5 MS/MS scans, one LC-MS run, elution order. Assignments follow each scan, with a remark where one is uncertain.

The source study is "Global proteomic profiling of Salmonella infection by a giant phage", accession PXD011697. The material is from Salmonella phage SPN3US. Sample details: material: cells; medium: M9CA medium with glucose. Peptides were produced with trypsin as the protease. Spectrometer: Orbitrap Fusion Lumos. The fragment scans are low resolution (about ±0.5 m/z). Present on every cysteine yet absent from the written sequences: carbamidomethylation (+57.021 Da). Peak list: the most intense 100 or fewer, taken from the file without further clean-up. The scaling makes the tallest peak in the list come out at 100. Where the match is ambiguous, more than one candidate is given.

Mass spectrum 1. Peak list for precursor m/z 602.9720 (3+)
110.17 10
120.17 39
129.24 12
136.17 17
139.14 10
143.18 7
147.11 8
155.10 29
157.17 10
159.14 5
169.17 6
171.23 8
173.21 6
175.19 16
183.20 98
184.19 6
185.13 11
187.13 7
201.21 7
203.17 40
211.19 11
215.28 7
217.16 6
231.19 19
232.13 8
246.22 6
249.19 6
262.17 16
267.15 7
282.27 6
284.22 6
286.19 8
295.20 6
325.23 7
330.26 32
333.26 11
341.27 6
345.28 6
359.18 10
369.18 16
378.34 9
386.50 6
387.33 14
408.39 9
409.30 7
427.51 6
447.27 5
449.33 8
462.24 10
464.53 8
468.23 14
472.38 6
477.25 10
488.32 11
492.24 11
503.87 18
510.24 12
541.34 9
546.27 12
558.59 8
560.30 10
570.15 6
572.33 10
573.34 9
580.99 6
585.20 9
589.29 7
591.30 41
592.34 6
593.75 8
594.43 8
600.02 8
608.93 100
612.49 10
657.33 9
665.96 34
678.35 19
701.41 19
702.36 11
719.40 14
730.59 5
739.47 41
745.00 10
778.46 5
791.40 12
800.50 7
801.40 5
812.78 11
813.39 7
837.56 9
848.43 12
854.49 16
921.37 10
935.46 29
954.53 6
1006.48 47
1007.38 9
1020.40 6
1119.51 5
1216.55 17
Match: (+26)-VGFFNPIASEKEEGTR (75%)
Fragment matches: {"120.17": "imm F", "155.10": "a2", "157.17": "y1-H2O", "175.19": "y1", "183.20": "b2", "330.26": "b3", "333.26": "y3", "462.24": "y4", "468.23": "y8²⁺", "477.25": "b4", "503.87": "y9²⁺", "560.30": "y10²⁺", "591.30": "y5 or b5", "600.02": "b11-H2O²⁺ or y11-H2O²⁺", "608.93": "y11²⁺ or b11²⁺", "665.96": "y12²⁺", "701.41": "y6-H2O", "719.40": "y6", "739.47": "y13²⁺", "812.78": "y14²⁺", "848.43": "y7", "854.49": "b8-H2O", "935.46": "y8", "1006.48": "y9", "1007.38": "y9 iso1", "1119.51": "y10", "1216.55": "y11 or b11"}

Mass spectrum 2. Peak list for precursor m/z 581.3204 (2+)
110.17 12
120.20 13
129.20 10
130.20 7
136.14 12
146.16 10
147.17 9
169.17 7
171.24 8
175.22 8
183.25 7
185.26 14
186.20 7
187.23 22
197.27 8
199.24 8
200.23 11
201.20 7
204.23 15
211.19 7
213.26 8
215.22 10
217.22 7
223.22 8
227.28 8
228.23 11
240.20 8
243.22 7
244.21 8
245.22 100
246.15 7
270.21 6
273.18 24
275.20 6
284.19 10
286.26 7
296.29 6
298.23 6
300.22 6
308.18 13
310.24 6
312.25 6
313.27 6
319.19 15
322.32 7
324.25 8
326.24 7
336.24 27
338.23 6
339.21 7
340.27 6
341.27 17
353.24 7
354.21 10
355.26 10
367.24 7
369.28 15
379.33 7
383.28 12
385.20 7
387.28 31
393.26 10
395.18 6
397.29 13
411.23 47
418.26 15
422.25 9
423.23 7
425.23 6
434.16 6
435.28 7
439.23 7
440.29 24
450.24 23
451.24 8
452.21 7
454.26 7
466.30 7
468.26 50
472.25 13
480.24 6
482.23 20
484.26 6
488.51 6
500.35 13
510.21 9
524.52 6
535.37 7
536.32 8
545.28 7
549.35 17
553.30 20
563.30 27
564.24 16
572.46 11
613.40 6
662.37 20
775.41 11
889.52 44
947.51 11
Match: (+26)-FVNILMVDGK (85%)
Modifications: an acetaldehyde adduct on the N-terminus; Precursor mass error: -0.1 ppm
Fragment matches: {"120.20": "imm F", "129.20": "y1-H2O", "146.16": "a1", "147.17": "y1", "204.23": "y2", "245.22": "a2", "273.18": "b2", "275.20": "y5²⁺", "319.19": "y3", "369.28": "b3-H2O", "387.28": "b3", "418.26": "y4", "472.25": "a4", "482.23": "b4-H2O", "500.35": "b4", "549.35": "y5", "572.46": "precursor-H2O²⁺", "613.40": "b5", "662.37": "y6", "775.41": "y7", "889.52": "y8"}

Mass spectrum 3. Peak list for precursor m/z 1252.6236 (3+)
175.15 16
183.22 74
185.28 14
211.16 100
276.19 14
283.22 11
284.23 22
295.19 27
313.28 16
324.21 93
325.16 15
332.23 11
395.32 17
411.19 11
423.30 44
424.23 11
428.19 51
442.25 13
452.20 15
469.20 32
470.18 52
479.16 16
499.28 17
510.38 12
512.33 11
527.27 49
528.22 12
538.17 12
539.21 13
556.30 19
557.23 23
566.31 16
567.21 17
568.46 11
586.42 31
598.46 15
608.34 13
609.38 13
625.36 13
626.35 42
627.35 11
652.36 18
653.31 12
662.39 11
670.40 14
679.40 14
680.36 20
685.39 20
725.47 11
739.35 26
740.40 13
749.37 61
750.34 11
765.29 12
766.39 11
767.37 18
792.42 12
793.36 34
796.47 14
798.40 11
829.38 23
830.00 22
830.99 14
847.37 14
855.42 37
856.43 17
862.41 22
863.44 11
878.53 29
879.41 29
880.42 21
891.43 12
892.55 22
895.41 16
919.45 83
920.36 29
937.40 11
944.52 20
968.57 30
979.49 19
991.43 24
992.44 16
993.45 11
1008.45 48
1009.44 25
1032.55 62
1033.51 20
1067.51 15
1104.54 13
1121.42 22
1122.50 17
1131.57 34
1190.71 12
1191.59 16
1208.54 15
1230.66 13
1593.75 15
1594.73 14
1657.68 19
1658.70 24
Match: ALMM(diox)STNNILSPANGEPIIVPSQDVVLGLYYM(ox)TR (60%); alternatively ALM(diox)MSTNNILSPANGEPIIVPSQDVVLGLYYM(ox)TR (30%)
Fragment matches for the first candidate: {"175.15": "y1", "185.28": "b2", "276.19": "y2", "423.30": "y3", "424.23": "y3 iso1", "479.16": "b4", "566.31": "b5", "586.42": "y4", "749.37": "y5", "750.34": "y5 iso1", "862.41": "y6", "863.44": "y6 iso1", "895.41": "b8", "919.45": "y7", "920.36": "y7 iso1", "991.43": "b9-NH3 or b19-H2O²⁺", "1008.45": "b9", "1009.44": "b9 iso1", "1032.55": "y8", "1033.51": "y8 iso1", "1104.54": "b10-NH3", "1131.57": "y9", "1190.71": "y21²⁺", "1191.59": "b11-NH3", "1208.54": "b11", "1230.66": "y10"}

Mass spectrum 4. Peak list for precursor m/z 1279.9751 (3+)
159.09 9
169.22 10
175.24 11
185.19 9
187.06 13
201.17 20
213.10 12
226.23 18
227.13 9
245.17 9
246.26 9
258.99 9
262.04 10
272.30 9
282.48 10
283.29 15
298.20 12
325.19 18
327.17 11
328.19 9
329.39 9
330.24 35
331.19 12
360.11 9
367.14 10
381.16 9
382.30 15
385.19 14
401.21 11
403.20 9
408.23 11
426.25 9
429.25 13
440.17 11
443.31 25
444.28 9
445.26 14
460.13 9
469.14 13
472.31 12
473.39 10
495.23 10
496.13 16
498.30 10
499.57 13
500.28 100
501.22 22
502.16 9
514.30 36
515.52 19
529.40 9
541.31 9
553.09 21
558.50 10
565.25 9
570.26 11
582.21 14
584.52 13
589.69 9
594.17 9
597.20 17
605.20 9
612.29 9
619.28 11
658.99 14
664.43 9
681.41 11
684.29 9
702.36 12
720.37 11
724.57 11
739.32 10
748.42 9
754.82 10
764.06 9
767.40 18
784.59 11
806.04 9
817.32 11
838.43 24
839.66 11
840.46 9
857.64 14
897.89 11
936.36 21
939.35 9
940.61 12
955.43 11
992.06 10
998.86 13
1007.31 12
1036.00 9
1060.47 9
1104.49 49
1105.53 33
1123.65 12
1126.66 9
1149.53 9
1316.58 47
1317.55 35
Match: AEEIAPQVTWGTNPGQVISVTDIIPDPASFSDPVER isolated at M+2 (90%)
Modifications: none
Fragment matches: {"159.09": "imm W", "175.24": "y1", "201.17": "b2", "330.24": "b3", "385.19": "y3-H2O", "403.20": "y3", "443.31": "b4", "444.28": "b4 iso1", "500.28": "y4", "501.22": "y4 iso1", "514.30": "b5", "658.99": "y12²⁺", "684.29": "y6-H2O", "702.36": "y6", "739.32": "b7", "838.43": "b8", "936.36": "y8", "1104.49": "y10", "1105.53": "y10 iso1", "1316.58": "y12", "1317.55": "y12 iso1"}

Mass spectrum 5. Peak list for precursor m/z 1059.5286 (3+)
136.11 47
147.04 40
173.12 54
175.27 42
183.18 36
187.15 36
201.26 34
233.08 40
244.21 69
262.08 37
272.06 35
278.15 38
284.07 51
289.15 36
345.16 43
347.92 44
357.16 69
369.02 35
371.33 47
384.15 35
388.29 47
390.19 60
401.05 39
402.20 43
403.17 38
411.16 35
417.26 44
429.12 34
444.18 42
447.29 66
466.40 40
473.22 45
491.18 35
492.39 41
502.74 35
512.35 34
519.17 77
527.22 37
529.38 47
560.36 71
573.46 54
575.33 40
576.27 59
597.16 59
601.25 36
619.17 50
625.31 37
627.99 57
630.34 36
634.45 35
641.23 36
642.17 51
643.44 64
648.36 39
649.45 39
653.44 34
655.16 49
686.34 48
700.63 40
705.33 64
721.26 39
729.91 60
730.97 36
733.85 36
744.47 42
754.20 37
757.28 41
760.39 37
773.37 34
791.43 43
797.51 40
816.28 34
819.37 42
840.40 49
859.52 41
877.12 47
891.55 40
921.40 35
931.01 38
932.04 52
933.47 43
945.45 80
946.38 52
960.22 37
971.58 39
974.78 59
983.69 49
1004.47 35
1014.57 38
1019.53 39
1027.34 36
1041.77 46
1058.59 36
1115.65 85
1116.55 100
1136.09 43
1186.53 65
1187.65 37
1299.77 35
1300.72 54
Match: no confident match